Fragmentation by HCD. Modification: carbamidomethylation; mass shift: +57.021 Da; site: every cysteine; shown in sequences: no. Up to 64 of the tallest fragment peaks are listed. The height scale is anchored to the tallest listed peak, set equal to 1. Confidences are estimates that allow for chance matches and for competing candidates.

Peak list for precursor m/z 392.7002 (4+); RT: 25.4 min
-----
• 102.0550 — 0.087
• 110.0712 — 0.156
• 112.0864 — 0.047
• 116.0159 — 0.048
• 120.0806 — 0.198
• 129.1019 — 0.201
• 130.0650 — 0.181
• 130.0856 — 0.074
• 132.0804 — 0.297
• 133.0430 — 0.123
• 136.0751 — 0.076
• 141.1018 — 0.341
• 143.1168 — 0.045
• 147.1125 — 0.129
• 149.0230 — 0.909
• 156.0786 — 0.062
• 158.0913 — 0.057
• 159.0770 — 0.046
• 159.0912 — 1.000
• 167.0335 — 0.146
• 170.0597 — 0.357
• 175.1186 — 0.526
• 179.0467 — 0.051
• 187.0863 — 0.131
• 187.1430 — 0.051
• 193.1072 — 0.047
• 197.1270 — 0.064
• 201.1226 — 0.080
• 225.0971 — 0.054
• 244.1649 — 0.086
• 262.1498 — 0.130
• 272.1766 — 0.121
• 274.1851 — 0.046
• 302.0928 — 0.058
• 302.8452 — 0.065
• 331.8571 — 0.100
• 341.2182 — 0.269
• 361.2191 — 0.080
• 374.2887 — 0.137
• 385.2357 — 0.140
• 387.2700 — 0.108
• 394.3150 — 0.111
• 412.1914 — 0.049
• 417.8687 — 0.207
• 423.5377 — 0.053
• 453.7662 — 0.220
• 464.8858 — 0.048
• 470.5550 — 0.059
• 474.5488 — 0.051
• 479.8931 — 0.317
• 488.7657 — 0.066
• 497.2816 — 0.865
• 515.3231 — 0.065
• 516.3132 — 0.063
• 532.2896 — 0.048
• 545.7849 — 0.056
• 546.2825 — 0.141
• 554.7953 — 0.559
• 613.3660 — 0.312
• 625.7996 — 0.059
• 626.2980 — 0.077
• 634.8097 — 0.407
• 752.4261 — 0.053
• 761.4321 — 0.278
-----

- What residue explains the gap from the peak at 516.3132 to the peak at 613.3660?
  The gap comes to 97.0528. The residue that fits is proline (P), residue mass 97.0528.

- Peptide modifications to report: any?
  Yes, modified as follows: deamidation on N4.

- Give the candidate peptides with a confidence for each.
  {"LWCN(deam)SHRPELVR": 0.99}

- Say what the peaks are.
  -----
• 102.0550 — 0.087 [Imm-E]
• 110.0712 — 0.156 [Imm-H]
• 112.0864 — 0.047 [Imm-R-NH3]
• 116.0159 — 0.048 [n/a]
• 120.0806 — 0.198 [n/a]
• 129.1019 — 0.201 [n/a]
• 130.0650 — 0.181 [n/a]
• 130.0856 — 0.074 [n/a]
• 132.0804 — 0.297 [n/a]
• 133.0430 — 0.123 [Imm-C(cam)]
• 136.0751 — 0.076 [n/a]
• 141.1018 — 0.341 [n/a]
• 143.1168 — 0.045 [n/a]
• 147.1125 — 0.129 [n/a]
• 149.0230 — 0.909 [n/a]
• 156.0786 — 0.062 [n/a]
• 158.0913 — 0.057 [y1-NH3]
• 159.0770 — 0.046 [n/a]
• 159.0912 — 1.000 [Imm-W]
• 167.0335 — 0.146 [n/a]
• 170.0597 — 0.357 [n/a]
• 175.1186 — 0.526 [y1]
• 179.0467 — 0.051 [n/a]
• 187.0863 — 0.131 [n/a]
• 187.1430 — 0.051 [n/a]
• 193.1072 — 0.047 [n/a]
• 197.1270 — 0.064 [n/a]
• 201.1226 — 0.080 [n/a]
• 225.0971 — 0.054 [SH internal]
• 244.1649 — 0.086 [n/a]
• 262.1498 — 0.130 [n/a]
• 272.1766 — 0.121 [a2]
• 274.1851 — 0.046 [y2]
• 302.0928 — 0.058 [n/a]
• 302.8452 — 0.065 [y7+++]
• 331.8571 — 0.100 [y8+++]
• 341.2182 — 0.269 [n/a]
• 361.2191 — 0.080 [n/a]
• 374.2887 — 0.137 [n/a]
• 385.2357 — 0.140 [y6++]
• 387.2700 — 0.108 [y3]
• 394.3150 — 0.111 [n/a]
• 412.1914 — 0.049 [n/a]
• 417.8687 — 0.207 [n/a]
• 423.5377 — 0.053 [y10+++]
• 453.7662 — 0.220 [y7++]
• 464.8858 — 0.048 [n/a]
• 470.5550 — 0.059 [n/a]
• 474.5488 — 0.051 [n/a]
• 479.8931 — 0.317 [n/a]
• 488.7657 — 0.066 [y8-NH3++]
• 497.2816 — 0.865 [y8++]
• 515.3231 — 0.065 [n/a]
• 516.3132 — 0.063 [y4]
• 532.2896 — 0.048 [n/a]
• 545.7849 — 0.056 [y9-H2O++]
• 546.2825 — 0.141 [y9-NH3++]
• 554.7953 — 0.559 [y9++]
• 613.3660 — 0.312 [y5]
• 625.7996 — 0.059 [y10-H2O++]
• 626.2980 — 0.077 [y10-NH3++]
• 634.8097 — 0.407 [y10++]
• 752.4261 — 0.053 [n/a]
• 761.4321 — 0.278 [n/a]
-----

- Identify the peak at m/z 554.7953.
  The identity of the m/z 554.7953 peak is y9++: the last 9 residues (NSHRPELVR), charge 2+.